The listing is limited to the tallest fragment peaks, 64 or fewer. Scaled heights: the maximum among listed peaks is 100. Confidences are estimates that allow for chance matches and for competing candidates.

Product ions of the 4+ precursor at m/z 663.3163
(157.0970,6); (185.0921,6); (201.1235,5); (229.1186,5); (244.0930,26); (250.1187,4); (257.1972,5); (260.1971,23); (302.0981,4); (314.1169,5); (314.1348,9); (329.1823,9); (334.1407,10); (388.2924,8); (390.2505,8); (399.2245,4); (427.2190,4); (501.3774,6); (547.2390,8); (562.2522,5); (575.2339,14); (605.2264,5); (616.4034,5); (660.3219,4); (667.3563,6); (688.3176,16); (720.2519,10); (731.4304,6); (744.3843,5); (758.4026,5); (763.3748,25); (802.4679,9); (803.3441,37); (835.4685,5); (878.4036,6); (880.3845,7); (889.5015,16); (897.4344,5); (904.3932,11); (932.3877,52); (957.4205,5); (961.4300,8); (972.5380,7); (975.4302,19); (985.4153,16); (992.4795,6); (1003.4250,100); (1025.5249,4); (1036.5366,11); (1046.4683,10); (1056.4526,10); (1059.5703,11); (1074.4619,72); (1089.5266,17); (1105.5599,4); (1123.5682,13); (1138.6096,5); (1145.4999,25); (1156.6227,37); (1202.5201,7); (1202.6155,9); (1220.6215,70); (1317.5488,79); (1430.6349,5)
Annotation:
y2+ +KL 260.20
y3+ +K 388.29
y4+ +L 501.38
y5+ +D 616.40
y6+ +D 731.43
y7+ +A 802.47
y8+ +S 889.50
y9+ +M[+15.9949] 1036.54
y10+ +S 1123.57
y11+ +P 1220.62
y12++ +I 667.36
b5+ 575.23
b6+ +L 688.32
b7+ +D 803.34
b8+ +E 932.39
b9+ +A 1003.43
b10+ +A 1074.46
b11+ +A 1145.50
b12+ +G 1202.52
b13+ +D 1317.55
b14+ +I 1430.63
y9-CH4SO+ 972.54
y10-CH4SO+ 1059.57
y10-H2O+ 1105.56
y11-CH4SO+ 1156.62
y11-H2O+ 1202.62
b9-H2O+ 985.42
b10-H2O+ 1056.45
a5+ 547.24
a6+ 660.32
a8+ 904.39
a9+ 975.43
a10+ 1046.47
PS-CO internal 157.10
PS internal 185.09
LD-CO internal 201.12
LD internal 229.12
DQ internal 244.09
KK internal 257.20
ADD internal 302.10
PSM[+15.9949]SAD internal 605.23
Best hit: GDQHHLDEAAAGDIPSM[+15.9949]SADDLKKL
Probability correct: 0.99
Not ruled out: none in contention
PTMs: oxidation on M17
Formula: C110H176N32O42S
Mass error: +0.8 ppm
Intensity explained: 82%
Bonds covered: 19 of 24
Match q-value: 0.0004
Order taken from the database: G1-H5, K24-L25

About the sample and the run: The sample was obtained from Caenorhabditis elegans. The sample: strain: syp-4::ha(ie29); gfp::cosa-1(meIs8); genotype: HA-tagged SYP-4, GFP-tagged COSA-1; material: meiotic nuclei from germline; time: young adult (48 hours after L1); medium: peptone-enriched nematode growth medium with E. coli OP50; treatment: bait: anti-HA antibody (SYP-4::HA); extract: anti-HA immunoprecipitation, in-gel digestion. The peptides come from proteins digested with chymotrypsin.